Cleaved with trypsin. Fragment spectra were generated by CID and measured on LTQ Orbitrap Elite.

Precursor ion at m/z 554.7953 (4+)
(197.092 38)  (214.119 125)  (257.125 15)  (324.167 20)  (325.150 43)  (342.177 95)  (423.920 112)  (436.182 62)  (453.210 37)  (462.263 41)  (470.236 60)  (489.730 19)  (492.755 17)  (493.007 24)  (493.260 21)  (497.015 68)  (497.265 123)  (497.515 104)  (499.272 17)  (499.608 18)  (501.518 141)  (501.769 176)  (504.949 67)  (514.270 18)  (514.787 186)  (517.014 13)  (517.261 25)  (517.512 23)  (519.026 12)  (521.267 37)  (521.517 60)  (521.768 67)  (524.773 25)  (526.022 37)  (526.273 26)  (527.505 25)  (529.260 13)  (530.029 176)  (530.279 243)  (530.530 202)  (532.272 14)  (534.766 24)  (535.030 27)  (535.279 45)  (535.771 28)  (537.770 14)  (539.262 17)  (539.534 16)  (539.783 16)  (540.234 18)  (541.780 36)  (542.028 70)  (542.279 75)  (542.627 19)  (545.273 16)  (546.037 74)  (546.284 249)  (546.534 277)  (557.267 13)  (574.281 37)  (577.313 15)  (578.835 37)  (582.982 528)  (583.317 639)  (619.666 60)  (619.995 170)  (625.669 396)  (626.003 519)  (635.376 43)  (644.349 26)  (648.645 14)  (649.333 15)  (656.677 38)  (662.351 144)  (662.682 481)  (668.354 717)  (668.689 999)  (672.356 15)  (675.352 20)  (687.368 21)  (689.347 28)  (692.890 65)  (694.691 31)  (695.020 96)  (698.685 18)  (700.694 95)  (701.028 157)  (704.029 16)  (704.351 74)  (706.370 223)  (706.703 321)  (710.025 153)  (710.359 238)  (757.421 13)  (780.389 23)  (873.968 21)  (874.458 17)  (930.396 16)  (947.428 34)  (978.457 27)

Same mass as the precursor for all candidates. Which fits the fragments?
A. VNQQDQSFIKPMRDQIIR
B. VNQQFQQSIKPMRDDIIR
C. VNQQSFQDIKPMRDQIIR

Answer C: VNQQSFQDIKPMRDQIIR. b and y ions with a match: 13 for A, 8 for B and 17 for C.

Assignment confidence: confident, 99%
Peak assignments:
- 197.09: b2-NH3
- 214.12: b2
- 324.17: b3-H2O
- 325.15: b3-NH3
- 342.18: b3
- 423.92: y10+++
- 453.21: b4-NH3
- 462.26: y11+++
- 470.24: b4
- 501.52: y16++++
- 501.77: y16++++ iso1
- 504.95: y12+++
- 514.79: y8++
- 530.03: y17++++
- 530.28: y17++++ iso1
- 530.53: y17++++ iso2
- 539.26: b5-H2O
- 557.27: b5
- 578.84: y9++
- 582.98: y14+++
- 583.32: y14+++ iso1
- 625.67: y15+++
- 626.00: y15+++ iso1
- 635.38: y10++
- 668.35: y16+++
- 668.69: y16+++ iso1
- 692.89: y11++
- 706.37: y17+++
- 706.70: y17+++ iso1
- 873.97: y14++
- 930.40: b8-NH3
- 947.43: b8